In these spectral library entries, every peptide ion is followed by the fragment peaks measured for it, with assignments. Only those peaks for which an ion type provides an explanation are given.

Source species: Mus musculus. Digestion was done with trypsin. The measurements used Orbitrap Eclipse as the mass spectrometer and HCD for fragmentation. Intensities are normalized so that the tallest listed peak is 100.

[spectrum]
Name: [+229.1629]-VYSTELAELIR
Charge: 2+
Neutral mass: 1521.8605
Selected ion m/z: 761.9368
[136.076, 10] = Y immonium
[175.119, 15] = y(1)
[230.170, 100] = whole tag
[301.244, 19] = a(1)
[329.238, 24] = b(1)
[401.287, 3] = y(3)
[809.423, 9] = b(5)
[922.506, 5] = b(6)
[993.542, 3] = b(7)
[1122.586, 5] = b(8)
[1194.632, 8] = y(10)
Confidence: very strong, 99%

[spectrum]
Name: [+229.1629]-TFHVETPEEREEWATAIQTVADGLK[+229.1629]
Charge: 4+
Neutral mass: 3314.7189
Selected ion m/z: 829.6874
[110.071, 34] = H immonium
[159.092, 8] = W immonium
[173.128, 18] = internal TV-CO
[201.123, 11] = internal TV
[230.170, 81] = whole tag
[308.176, 27] = b(3)^2
[331.218, 18] = b(1)
[357.710, 8] = b(4)^2
[376.275, 100] = y(1)
[422.232, 22] = b(5)^2
[463.750, 9] = b(6)-H2O^2
[472.755, 8] = b(6)^2
[473.257, 9] = b(6)^2 M+1
[478.286, 31] = b(2)
[489.359, 26] = y(2)
[546.381, 92] = y(3)
[587.350, 10] = y(9)^2
[615.344, 41] = b(3)
[661.408, 49] = y(4)
[714.417, 16] = b(4)
[732.445, 73] = y(5)
[831.512, 18] = y(6)
[843.455, 18] = b(5)
[857.416, 10] = b(12)^2
[932.560, 17] = y(7)
[944.502, 9] = b(6)
[950.457, 11] = b(13)^2
[950.957, 19] = b(13)^2 M+1
[985.975, 14] = b(14)^2
[986.476, 29] = b(14)^2 M+1
[1027.493, 14] = b(15)-H2O^2
[1027.994, 29] = b(15)-NH3^2
[1036.501, 21] = b(15)^2
[1037.000, 45] = b(15)^2 M+1
[1063.512, 16] = b(16)-NH3^2
[1072.017, 25] = b(16)^2
[1234.609, 9] = b(19)-NH3^2
Confidence: very strong, 99%